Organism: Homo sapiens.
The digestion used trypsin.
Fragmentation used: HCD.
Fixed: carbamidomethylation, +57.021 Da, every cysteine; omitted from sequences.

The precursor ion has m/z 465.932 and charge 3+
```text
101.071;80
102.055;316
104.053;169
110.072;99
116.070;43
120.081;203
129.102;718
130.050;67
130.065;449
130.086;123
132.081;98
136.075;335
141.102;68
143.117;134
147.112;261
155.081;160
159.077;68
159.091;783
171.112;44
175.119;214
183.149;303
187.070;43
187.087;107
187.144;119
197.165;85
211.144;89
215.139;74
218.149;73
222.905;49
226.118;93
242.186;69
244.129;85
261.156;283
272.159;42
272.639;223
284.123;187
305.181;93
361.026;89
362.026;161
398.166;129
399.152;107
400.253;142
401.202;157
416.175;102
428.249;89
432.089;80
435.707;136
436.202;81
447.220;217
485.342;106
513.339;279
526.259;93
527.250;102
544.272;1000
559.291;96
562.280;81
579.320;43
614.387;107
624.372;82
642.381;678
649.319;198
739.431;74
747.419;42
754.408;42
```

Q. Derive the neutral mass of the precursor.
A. Multiplying (m/z − 1.00728) by 3 gives a neutral mass of 1394.774 Da.

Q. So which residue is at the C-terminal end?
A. Lysine, written K.

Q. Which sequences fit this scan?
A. KITGIEPLPGENK [99%]

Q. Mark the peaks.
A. 102.055 [E immonium], 129.102 [y1-H2O+], 130.086 [y1-NH3+], 147.112 [y1+], 187.087 [y3-NH3++], 242.186 [b2+], 244.129 [y2-NH3+], 261.156 [y2+], 272.159 [internal ITG], 272.639 [y5++], 284.123 [internal PGE], 398.166 [internal PGEN], 400.253 [b4+], 401.202 [internal TGIE], 447.220 [y4+], 485.342 [a5+], 513.339 [b5+], 526.259 [y5-H2O+], 527.250 [y5-NH3+], 544.272 [y5+], 614.387 [a6+], 624.372 [b6-H2O+], 642.381 [b6+], 739.431 [b7+], 754.408 [y7+]
Further peaks fit a co-eluting peptide: KLGEMWSEQSAK [z=3] - 218.149 [y2+], 305.181 [y3+], 428.249 [b4+], 559.291 [b5+], 562.280 [y5+], 649.319 [y6+]